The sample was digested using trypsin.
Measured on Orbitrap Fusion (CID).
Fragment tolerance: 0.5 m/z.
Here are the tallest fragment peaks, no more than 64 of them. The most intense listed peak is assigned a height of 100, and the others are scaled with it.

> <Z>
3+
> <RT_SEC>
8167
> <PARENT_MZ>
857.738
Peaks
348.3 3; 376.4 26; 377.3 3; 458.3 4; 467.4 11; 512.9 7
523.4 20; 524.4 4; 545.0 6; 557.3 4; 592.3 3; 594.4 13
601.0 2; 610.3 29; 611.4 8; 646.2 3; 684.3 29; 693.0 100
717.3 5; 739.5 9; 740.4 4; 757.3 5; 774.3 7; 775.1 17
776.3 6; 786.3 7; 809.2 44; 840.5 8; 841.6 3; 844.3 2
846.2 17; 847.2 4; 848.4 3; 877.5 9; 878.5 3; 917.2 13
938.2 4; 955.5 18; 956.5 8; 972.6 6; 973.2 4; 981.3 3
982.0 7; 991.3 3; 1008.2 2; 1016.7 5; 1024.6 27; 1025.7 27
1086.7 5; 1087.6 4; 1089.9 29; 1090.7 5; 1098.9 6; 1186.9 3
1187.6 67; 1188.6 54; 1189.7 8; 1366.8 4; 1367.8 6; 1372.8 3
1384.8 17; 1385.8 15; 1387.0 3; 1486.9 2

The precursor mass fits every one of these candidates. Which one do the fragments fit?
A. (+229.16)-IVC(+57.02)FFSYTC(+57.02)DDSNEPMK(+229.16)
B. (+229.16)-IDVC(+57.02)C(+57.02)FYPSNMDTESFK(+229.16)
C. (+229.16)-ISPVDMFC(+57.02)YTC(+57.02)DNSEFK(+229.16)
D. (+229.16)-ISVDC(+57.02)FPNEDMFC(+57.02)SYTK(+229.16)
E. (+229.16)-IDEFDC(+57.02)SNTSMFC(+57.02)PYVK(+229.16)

B, sequence (+229.16)-IDVC(+57.02)C(+57.02)FYPSNMDTESFK(+229.16). Matches (b and y ions) = 3 for A, 18 for B, 4 for C, 1 for D and 2 for E.

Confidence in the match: confident, 99%
Peak annotations:
  376.4 y1
  377.3 y1 M+1
  458.3 b2
  523.4 y2
  524.4 y2 M+1
  557.3 b3
  594.4 b7^2+
  601.0 y8^2+
  610.3 y3
  611.4 y3 M+1
  684.3 y10-18^2+ or y10-17^2+
  693.0 y10^2+
  717.3 b4
  739.5 y4
  740.4 y4 M+1
  809.2 b11^2+
  840.5 y5
  841.6 y5 M+1
  877.5 b5
  878.5 b5 M+1
  917.2 b13^2+
  955.5 y6
  956.5 y6 M+1
  972.6 b14-18^2+
  1008.2 y14^2+
  1024.6 b6
  1086.7 y7
  1087.6 y7 M+1
  1089.9 b16-18^2+ or b16-17^2+
  1187.6 b7
  1188.6 b7 M+1
  1384.8 y10
  1385.8 y10 M+1